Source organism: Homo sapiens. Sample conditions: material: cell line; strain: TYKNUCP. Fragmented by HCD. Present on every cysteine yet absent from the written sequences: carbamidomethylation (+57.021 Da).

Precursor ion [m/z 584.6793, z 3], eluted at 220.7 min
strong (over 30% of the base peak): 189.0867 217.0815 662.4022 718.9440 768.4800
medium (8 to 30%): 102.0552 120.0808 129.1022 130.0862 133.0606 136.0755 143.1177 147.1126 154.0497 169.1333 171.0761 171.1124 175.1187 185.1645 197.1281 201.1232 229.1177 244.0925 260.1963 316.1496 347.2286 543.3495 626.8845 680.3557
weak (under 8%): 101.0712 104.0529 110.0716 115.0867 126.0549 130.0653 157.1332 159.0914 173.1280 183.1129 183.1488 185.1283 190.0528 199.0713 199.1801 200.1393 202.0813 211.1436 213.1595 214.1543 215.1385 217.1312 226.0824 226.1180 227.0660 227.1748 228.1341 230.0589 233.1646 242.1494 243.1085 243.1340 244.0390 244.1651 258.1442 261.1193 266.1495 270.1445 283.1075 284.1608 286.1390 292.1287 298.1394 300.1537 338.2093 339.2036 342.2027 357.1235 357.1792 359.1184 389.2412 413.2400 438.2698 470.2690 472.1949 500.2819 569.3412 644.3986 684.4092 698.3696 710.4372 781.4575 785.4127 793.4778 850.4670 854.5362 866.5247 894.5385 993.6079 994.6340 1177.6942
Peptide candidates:
1. SEVLAERLPLTPVSLK - 99%
Elemental formula: C79H138N20O24; Mass error: -1.8 ppm; Protein: Oncostatin-M-specific receptor subunit beta (OSMR, Q99650); Taxon: Homo sapiens; Observed mass: 1751.016 Da
Annotation: Imm-E (102.0552), y1-H2O (129.1022), y1-NH3 (130.0862), y1 (147.1126), int(LA-CO) (157.1332), int(PV-CO) (169.1333), int(SL-CO) (173.1280), int(SL-H2O) (183.1129), int(LP-CO) (183.1488), int(LA) (185.1283), int(VL-CO) (185.1645), a2 (189.0867), int(PV) (197.1281), b2-H2O (199.0713), int(SL) (201.1232), int(LP) (211.1436), int(VL) (213.1595), y4-NH3^2 (215.1385), b2 (217.0815), int(EV) (229.1177), y2 (260.1963), int(PVS-H2O) (266.1495), int(PVS) (284.1608), b3-H2O (298.1394), b3 (316.1496), int(EVL) (342.2027), y3 (347.2286), int(EVLA) (413.2400), int(LAER) (470.2690), y5 (543.3495), y11^2 (626.8845), y6 (644.3986), y12^2 (662.4022), y13-NH3^2 (710.4372), y13^2 (718.9440), y14^2 (768.4800), b7 (785.4127), y8 (854.5362)